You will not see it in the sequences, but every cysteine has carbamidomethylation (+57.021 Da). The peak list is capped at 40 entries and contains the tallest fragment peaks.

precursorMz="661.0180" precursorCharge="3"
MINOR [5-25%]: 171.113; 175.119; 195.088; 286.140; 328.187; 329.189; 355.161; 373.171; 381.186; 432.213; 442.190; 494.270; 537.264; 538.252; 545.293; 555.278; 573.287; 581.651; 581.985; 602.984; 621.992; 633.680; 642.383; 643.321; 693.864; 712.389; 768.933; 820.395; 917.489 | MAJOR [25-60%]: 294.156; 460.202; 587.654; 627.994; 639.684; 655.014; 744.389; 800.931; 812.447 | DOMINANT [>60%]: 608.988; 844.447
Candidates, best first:
- VGHSLTQQGRPVSGVM[Oxidation]VGR	0.90
PTMs: oxidation on M16
Chemical formula: C82H141N29O26S
Matched intensity: 61%
Backbone bonds with an ion: 8 of 18
Observed mass: 1980.032 Da
Order not shown by the fragments: Q7-R10, P11-G18
Fragment annotation:
m/z 175.119: y1
m/z 294.156: b3
m/z 381.186: b4
m/z 494.270: b5
m/z 608.988: y17^3+
m/z 627.994: y18^3+
m/z 639.684: prec-CH4SO^3+
m/z 655.014: prec-H2O^3+
m/z 693.864: y13^2+
m/z 712.389: y14-CH4SO^2+
m/z 744.389: y14^2+
m/z 768.933: y15-CH4SO^2+
m/z 800.931: y15^2+
m/z 812.447: y16-CH4SO^2+
m/z 844.447: y16^2+
m/z 917.489: y9

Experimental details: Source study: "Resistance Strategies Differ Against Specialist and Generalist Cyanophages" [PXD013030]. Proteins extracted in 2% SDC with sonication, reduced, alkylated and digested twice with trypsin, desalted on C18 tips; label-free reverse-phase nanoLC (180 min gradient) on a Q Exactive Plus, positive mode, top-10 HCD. Sample details: organism: Synechococcus; treatment: cyanophage infection. The proteins were cleaved with trypsin. Fragmentation was carried out by HCD.